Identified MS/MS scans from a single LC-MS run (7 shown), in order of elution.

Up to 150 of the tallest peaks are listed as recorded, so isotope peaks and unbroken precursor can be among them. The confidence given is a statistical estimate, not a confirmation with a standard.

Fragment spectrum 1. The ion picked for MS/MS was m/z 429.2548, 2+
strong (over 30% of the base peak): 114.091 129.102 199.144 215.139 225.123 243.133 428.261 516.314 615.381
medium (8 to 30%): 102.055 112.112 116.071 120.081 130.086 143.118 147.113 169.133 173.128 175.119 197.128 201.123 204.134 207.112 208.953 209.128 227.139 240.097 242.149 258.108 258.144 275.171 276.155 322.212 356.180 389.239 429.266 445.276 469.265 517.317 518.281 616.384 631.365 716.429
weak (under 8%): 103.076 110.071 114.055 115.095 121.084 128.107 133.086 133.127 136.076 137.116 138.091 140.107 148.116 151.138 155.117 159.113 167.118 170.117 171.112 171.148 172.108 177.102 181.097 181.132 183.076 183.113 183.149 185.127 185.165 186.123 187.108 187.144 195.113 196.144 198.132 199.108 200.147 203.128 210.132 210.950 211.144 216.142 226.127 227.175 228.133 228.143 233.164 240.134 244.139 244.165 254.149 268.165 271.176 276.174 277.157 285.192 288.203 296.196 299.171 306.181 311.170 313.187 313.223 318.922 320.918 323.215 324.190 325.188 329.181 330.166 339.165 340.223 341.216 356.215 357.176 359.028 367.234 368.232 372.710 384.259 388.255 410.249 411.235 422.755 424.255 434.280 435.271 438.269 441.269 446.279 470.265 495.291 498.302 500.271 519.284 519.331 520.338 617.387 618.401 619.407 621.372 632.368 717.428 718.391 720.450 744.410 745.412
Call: [Acetyl]-VTVAGLAGK (confidence 90%)
Calculated monoisotopic mass: 856.5018 Da | Intensity explained: 48%
Peak assignments: 114.09 [a1], 115.10 [a1 isotope], 129.10 [y1-H2O], 130.09 [y1-NH3], 143.12 [internal-VA-CO], 147.11 [y1], 148.12 [y1 isotope], 171.11 [internal-VA], 173.13 [internal-TV-CO], 183.11 [internal-TV-H2O], 185.13 [internal-LA], 186.12 [y2-H2O], 187.11 [y2-NH3], 201.12 [internal-TV], 204.13 [y2], 215.14 [a2], 216.14 [a2 isotope], 225.12 [b2-H2O], 226.13 [b2-H2O isotope], 228.13 [internal-VAG], 242.15 [internal-AGL], 243.13 [b2], 244.14 [b2 isotope], 258.14 [y3-NH3], 275.17 [y3], 276.17 [y3 isotope], 299.17 [internal-GLAG], 313.19 [internal-AGLA], 324.19 [b3-H2O], 329.18 [internal-TVAG], 341.22 [internal-VAGL], 388.26 [y4], 445.28 [y5], 446.28 [y5 isotope], 516.31 [y6], 517.32 [y6 isotope], 615.38 [y7], 616.38 [y7 isotope], 617.39 [y7 2nd isotope], 716.43 [y8], 717.43 [y8 isotope]

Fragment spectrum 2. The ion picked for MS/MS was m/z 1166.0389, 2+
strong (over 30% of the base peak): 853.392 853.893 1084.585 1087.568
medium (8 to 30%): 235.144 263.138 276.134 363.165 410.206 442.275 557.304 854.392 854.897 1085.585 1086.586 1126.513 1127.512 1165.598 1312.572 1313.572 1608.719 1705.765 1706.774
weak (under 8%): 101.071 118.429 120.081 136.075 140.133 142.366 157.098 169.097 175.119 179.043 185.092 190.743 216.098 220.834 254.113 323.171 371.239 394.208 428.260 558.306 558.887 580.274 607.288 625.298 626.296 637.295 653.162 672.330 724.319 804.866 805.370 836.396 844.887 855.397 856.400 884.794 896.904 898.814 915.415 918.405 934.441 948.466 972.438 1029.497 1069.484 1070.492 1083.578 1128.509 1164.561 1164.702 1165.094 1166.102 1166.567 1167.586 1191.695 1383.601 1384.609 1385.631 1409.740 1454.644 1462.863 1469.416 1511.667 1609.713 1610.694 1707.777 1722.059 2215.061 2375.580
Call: VYFQSPPGAAGEGPGGADDEGPVR as its M+1 isotope (confidence 90%)
Calculated monoisotopic mass: 2329.0611 Da | Intensity explained: 64%
Peak assignments: 101.07 [Q immonium], 120.08 [F immonium], 136.08 [Y immonium], 157.10 [internal-SP-CO], 175.12 [y1], 185.09 [internal-SP], 216.10 [internal-QS], 235.14 [a2], 263.14 [b2], 276.13 [internal-FQ], 323.17 [internal-PPGA], 363.17 [internal-FQS], 371.24 [y3], 394.21 [internal-PPGAA], 410.21 [b3], 428.26 [y4], 557.30 [y5], 558.31 [y5 isotope], 607.29 [b5-H2O], 625.30 [b5], 672.33 [y6], 804.87 [y18++], 805.37 [y18++ isotope], 853.39 [y19++], 853.89 [y19++ isotope], 854.39 [y19++ 2nd isotope], 854.90 [y19++ 3rd isotope], 896.90 [y20++], 915.42 [y9], 972.44 [y10], 1069.48 [y11], 1070.49 [y11 isotope], 1126.51 [y12], 1127.51 [y12 isotope], 1128.51 [y12 2nd isotope], 1312.57 [y14], 1313.57 [y14 isotope], 1383.60 [y15], 1384.61 [y15 isotope], 1454.64 [y16], 1511.67 [y17], 1608.72 [y18], 1609.71 [y18 isotope], 1705.77 [y19], 1706.77 [y19 isotope], 1707.78 [y19 2nd isotope]

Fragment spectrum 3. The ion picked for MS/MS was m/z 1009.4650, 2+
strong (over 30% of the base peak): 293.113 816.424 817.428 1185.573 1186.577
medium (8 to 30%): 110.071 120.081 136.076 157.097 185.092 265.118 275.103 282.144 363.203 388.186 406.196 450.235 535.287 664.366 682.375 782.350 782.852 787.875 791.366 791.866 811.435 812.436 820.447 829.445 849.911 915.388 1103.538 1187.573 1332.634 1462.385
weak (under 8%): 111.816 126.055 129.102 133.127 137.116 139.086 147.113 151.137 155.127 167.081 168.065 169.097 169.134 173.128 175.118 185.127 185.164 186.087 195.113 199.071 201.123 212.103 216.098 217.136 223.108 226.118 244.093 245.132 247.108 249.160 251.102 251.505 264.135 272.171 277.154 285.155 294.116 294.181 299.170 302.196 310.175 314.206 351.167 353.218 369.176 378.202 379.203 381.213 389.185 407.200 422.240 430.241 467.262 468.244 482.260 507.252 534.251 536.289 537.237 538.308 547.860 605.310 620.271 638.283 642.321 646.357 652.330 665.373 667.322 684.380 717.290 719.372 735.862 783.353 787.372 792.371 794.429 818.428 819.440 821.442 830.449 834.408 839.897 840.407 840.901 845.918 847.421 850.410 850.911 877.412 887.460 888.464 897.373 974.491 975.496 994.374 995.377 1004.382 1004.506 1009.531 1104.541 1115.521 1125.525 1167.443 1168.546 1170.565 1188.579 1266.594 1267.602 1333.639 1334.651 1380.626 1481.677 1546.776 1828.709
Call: [Acetyl]-SYLMTNYESAPPSPQYK (confidence 99%)
Calculated monoisotopic mass: 2016.9139 Da | Intensity explained: 46%
Peak assignments: 129.10 [y1-H2O], 136.08 [Y immonium], 147.11 [y1], 157.10 [internal-PS-CO], 167.08 [internal-PS-H2O], 169.10 [internal-AP], 185.09 [internal-PS], 195.11 [internal-PP], 216.10 [internal-TN], 217.14 [internal-LM-CO], 226.12 [internal-PQ], 245.13 [internal-LM], 249.16 [internal-YL-CO], 264.14 [internal-PPS-H2O], 265.12 [a2], 275.10 [b2-H2O], 277.15 [internal-YL], 282.14 [internal-PPS], 293.11 [b2], 294.12 [b2 isotope], 310.18 [y2], 378.20 [a3], 379.20 [a3 isotope], 388.19 [b3-H2O], 406.20 [b3], 407.20 [b3 isotope], 507.25 [internal-PPSPQ], 535.29 [y4], 536.29 [y4 isotope], 537.24 [b4], 620.27 [b5-H2O], 638.28 [b5], 719.37 [y6], 816.42 [y7], 817.43 [y7 isotope], 818.43 [y7 2nd isotope], 887.46 [y8], 888.46 [y8 isotope], 897.37 [b7-H2O], 915.39 [b7], 974.49 [y9], 975.50 [y9 isotope], 1103.54 [y10], 1104.54 [y10 isotope], 1266.59 [y11], 1267.60 [y11 isotope], 1481.68 [y13]

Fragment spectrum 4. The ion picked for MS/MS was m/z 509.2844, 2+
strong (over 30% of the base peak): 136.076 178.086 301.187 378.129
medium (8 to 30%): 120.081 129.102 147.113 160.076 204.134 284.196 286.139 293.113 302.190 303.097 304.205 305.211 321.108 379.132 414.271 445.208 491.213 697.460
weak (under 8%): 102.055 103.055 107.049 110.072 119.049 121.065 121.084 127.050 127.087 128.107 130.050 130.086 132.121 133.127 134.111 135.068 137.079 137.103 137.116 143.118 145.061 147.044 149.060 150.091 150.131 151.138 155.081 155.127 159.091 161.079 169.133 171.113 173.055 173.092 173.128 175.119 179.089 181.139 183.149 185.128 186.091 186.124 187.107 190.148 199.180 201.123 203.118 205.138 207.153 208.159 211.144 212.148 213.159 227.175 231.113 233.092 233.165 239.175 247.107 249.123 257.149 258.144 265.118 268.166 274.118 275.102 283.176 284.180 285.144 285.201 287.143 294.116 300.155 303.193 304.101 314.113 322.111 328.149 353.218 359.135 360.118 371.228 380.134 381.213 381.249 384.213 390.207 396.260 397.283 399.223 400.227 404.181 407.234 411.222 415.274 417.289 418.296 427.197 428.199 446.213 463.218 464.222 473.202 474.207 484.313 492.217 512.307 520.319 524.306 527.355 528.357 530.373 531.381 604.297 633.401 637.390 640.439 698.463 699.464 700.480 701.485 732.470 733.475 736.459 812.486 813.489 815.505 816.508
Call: [Acetyl]-YDGIILPGK (confidence 99%)
Calculated monoisotopic mass: 1016.5542 Da | Intensity explained: 71%
Peak assignments: 127.09 [internal-PG-CO], 129.10 [y1-H2O], 130.09 [y1-NH3], 136.08 [Y immonium], 137.08 [Y immonium isotope], 143.12 [internal-GI-CO], 145.06 [internal-DG-CO], 147.11 [y1], 155.08 [internal-PG], 171.11 [internal-GI], 173.06 [internal-DG], 178.09 [a1], 179.09 [a1 isotope], 183.15 [internal-LP-CO], 186.12 [y2-H2O], 187.11 [y2-NH3], 199.18 [internal-II-CO], 204.13 [y2], 205.14 [y2 isotope], 211.14 [internal-LP], 227.18 [internal-II], 268.17 [internal-LPG], 283.18 [y3-H2O], 284.18 [y3-H2O isotope], 284.20 [internal-GII], 285.20 [internal-GII isotope], 286.14 [internal-DGI], 287.14 [internal-DGI isotope], 293.11 [a2], 294.12 [a2 isotope], 301.19 [y3], 302.19 [y3 isotope], 303.10 [b2-H2O], 303.19 [y3 2nd isotope], 304.10 [b2-H2O isotope], 321.11 [b2], 322.11 [b2 isotope], 360.12 [b3-H2O], 378.13 [b3], 379.13 [b3 isotope], 380.13 [b3 2nd isotope], 381.25 [internal-ILPG], 396.26 [y4-H2O], 397.28 [internal-GIIL], 399.22 [internal-DGII], 400.23 [internal-DGII isotope], 414.27 [y4], 415.27 [y4 isotope], 463.22 [a4], 464.22 [a4 isotope], 473.20 [b4-H2O], 474.21 [b4-H2O isotope], 491.21 [b4], 492.22 [b4 isotope], 527.36 [y5], 528.36 [y5 isotope], 604.30 [b5], 640.44 [y6], 697.46 [y7], 698.46 [y7 isotope], 699.46 [y7 2nd isotope], 812.49 [y8], 813.49 [y8 isotope]

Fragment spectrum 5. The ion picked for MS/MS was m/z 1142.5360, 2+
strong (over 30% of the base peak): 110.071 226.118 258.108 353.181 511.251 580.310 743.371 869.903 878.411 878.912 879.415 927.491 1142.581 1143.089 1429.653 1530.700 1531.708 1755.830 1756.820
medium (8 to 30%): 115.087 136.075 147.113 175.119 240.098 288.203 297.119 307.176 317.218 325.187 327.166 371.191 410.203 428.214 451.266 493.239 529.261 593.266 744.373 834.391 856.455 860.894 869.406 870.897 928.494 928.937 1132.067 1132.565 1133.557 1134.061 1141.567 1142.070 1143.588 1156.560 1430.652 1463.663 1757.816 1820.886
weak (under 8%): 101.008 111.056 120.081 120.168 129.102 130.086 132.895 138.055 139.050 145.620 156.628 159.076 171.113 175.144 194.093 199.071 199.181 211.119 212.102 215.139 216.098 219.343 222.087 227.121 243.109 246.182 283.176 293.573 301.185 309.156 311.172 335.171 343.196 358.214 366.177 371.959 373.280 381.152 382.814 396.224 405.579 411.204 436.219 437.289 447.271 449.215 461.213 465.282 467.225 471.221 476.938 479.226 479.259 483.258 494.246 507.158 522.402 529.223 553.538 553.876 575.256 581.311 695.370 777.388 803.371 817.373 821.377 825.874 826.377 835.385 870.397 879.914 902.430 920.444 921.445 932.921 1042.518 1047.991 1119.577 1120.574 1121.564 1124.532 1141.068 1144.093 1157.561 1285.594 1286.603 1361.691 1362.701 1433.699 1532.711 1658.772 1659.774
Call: [Acetyl]-GGTLGTPQTGSENDALYEYLR (confidence 99%)
Calculated monoisotopic mass: 2283.0655 Da | Intensity explained: 59%
Peak assignments: 136.08 [Y immonium], 139.05 [b2-H2O], 159.08 [internal-GT], 171.11 [internal-LG], 175.12 [y1], 215.14 [internal-TL], 226.12 [internal-PQ], 227.12 [internal-PQ isotope], 240.10 [b3-H2O], 258.11 [b3], 288.20 [y2], 309.16 [internal-TPQ-H2O], 327.17 [internal-TPQ], 343.20 [a4], 353.18 [b4-H2O], 371.19 [b4], 410.20 [b5-H2O], 411.20 [b5-H2O isotope], 428.21 [b5], 451.27 [y3], 471.22 [internal-PQTGS], 511.25 [b6-H2O], 529.26 [b6], 580.31 [y4], 581.31 [y4 isotope], 743.37 [y5], 744.37 [y5 isotope], 821.38 [y14-NH3++], 856.46 [y6], 869.41 [y15-H2O++], 869.90 [y15-NH3++], 870.40 [y15-NH3++ isotope], 870.90 [y15-NH3++ 2nd isotope], 878.41 [y15++], 878.91 [y15++ isotope], 879.42 [y15++ 2nd isotope], 879.91 [y15++ 3rd isotope], 927.49 [y7], 928.49 [y7 isotope], 928.94 [y16++], 1042.52 [y8], 1156.56 [y9], 1157.56 [y9 isotope], 1285.59 [y10], 1286.60 [y10 isotope], 1429.65 [y12], 1430.65 [y12 isotope], 1530.70 [y13], 1531.71 [y13 isotope], 1532.71 [y13 2nd isotope], 1658.77 [y14], 1659.77 [y14 isotope], 1755.83 [y15], 1756.82 [y15 isotope], 1757.82 [y15 2nd isotope]

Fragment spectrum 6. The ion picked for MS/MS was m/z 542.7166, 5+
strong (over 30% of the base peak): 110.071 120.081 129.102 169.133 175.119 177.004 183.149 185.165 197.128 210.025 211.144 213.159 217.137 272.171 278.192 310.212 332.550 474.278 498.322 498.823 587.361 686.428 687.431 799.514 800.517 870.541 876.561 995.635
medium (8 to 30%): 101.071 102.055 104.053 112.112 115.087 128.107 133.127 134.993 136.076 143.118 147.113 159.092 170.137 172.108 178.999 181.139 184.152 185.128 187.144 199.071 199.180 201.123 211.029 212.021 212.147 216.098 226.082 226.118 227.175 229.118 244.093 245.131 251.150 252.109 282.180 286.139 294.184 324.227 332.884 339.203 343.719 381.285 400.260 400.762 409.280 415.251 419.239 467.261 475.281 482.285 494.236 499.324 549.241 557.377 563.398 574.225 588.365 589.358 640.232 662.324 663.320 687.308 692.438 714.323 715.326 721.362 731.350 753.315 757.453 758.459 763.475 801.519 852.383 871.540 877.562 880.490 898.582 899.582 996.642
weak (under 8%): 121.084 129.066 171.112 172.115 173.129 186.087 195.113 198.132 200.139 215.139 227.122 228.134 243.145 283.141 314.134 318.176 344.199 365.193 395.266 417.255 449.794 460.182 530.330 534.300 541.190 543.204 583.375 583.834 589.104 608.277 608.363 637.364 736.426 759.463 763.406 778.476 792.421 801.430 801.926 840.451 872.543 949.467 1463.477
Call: NELHNLLDKPQLQGIPVLVLGNKR as its M+1 isotope (confidence 90%)
Calculated monoisotopic mass: 2707.5497 Da | Intensity explained: 39%
Peak assignments: 101.07 [Q immonium], 102.06 [E immonium], 110.07 [H immonium], 175.12 [y1], 216.10 [a2], 226.08 [b2-H2O], 244.09 [b2], 294.18 [y5++], 310.21 [internal-IPV], 332.55 [y9+++], 332.88 [y9+++ isotope], 339.20 [internal-PQL], 343.72 [y6++], 365.19 [internal-LHN], 400.26 [y7++], 400.76 [y7++ isotope], 409.28 [internal-PVLV], 417.26 [y3], 449.79 [y8++], 467.26 [internal-PQLQ], 474.28 [y4], 475.28 [y4 isotope], 494.24 [b4], 498.32 [y9++], 498.82 [y9++ isotope], 499.32 [y9++ 2nd isotope], 583.38 [y11++], 587.36 [y5], 588.37 [y5 isotope], 608.28 [b5], 637.36 [internal-PQLQGI], 686.43 [y6], 687.43 [y6 isotope], 721.36 [b6], 763.41 [b13-H2O++], 799.51 [y7], 800.52 [y7 isotope], 801.52 [y7 2nd isotope], 898.58 [y8], 899.58 [y8 isotope], 949.47 [b8], 995.64 [y9], 996.64 [y9 isotope]

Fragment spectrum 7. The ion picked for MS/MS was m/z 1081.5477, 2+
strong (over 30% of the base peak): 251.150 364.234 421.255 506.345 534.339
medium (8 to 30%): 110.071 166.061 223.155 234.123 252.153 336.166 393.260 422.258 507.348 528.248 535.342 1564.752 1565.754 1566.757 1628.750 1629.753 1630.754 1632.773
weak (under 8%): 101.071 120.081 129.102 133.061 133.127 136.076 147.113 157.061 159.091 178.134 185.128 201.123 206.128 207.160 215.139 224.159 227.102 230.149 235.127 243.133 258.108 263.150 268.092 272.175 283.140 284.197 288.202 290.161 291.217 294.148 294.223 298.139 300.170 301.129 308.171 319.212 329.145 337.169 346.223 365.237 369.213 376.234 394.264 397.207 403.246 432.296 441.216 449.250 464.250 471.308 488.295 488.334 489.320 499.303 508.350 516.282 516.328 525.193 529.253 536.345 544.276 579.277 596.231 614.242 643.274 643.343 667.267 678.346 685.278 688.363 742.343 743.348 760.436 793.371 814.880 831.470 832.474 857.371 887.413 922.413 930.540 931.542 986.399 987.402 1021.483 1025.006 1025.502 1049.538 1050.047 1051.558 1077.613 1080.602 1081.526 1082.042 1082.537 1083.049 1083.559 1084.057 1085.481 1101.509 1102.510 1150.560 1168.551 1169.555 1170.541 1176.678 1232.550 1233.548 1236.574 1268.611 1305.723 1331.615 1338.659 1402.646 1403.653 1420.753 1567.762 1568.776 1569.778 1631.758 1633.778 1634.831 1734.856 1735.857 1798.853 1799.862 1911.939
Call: LHLGIPEAVFVEDVDSFM[Oxidation]K (confidence 99%)
Calculated monoisotopic mass: 2161.0765 Da | Intensity explained: 75%
Peak assignments: 110.07 [H immonium], 120.08 [F immonium], 129.10 [y1-H2O], 147.11 [y1], 223.16 [a2], 224.16 [a2 isotope], 227.10 [internal-PE], 230.15 [y2-CH4SO], 251.15 [b2], 252.15 [b2 isotope], 284.20 [internal-LGI], 294.15 [y2], 298.14 [internal-PEA], 308.17 [internal-HLG], 346.22 [b3-H2O], 364.23 [b3], 365.24 [b3 isotope], 393.26 [a4], 394.26 [a4 isotope], 397.21 [internal-GIPE], 403.25 [b4-H2O], 421.26 [b4], 422.26 [b4 isotope], 441.22 [y3], 464.25 [y4-CH4SO], 506.35 [a5], 507.35 [a5 isotope], 508.35 [a5 2nd isotope], 516.33 [b5-H2O], 528.25 [y4], 529.25 [y4 isotope], 534.34 [b5], 535.34 [b5 isotope], 536.35 [b5 2nd isotope], 544.28 [internal-PEAVF], 579.28 [y5-CH4SO], 643.27 [y5], 643.34 [internal-PEAVFV], 678.35 [y6-CH4SO], 742.34 [y6], 743.35 [y6 isotope], 760.44 [b7], 793.37 [y7-CH4SO], 814.88 [y14++], 831.47 [b8], 832.47 [b8 isotope], 857.37 [y7], 922.41 [y8-CH4SO], 930.54 [b9], 931.54 [b9 isotope], 1021.48 [y9-CH4SO], 1025.01 [y18++], 1025.50 [y18++ isotope], 1049.54 [precursor-CH4SO++], 1050.05 [precursor-CH4SO++ isotope], 1077.61 [b10], 1085.48 [y9], 1168.55 [y10-CH4SO], 1169.56 [y10-CH4SO isotope], 1176.68 [b11], 1232.55 [y10], 1233.55 [y10 isotope], 1305.72 [b12], 1331.62 [y11], 1338.66 [y12-CH4SO], 1402.65 [y12], 1403.65 [y12 isotope], 1420.75 [b13], 1564.75 [y14-CH4SO], 1565.75 [y14-CH4SO isotope], 1566.76 [y14-CH4SO 2nd isotope], 1567.76 [y14-CH4SO 3rd isotope], 1628.75 [y14], 1629.75 [y14 isotope], 1630.75 [y14 2nd isotope], 1631.76 [y14 3rd isotope], 1634.83 [b15], 1734.86 [y16-CH4SO], 1735.86 [y16-CH4SO isotope], 1798.85 [y16], 1799.86 [y16 isotope], 1911.94 [y17]

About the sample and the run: organism=Homo sapiens. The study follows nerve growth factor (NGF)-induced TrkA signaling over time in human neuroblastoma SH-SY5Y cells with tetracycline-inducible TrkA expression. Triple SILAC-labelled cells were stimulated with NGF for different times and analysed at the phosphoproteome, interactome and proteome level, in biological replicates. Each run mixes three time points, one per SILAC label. Sample conditions: strain: SH-SY5Y; material: cells; genotype: tetracycline-inducible TrkA expression, induced; treatment: NGF, unstimulated control (SILAC mix); method: Q Exactive, triple SILAC labelling; extract: whole proteome, fractionated; silac time points: 0, 24, 48 h; fraction: F10. Digestion protease: trypsin. The fragmentation method was HCD.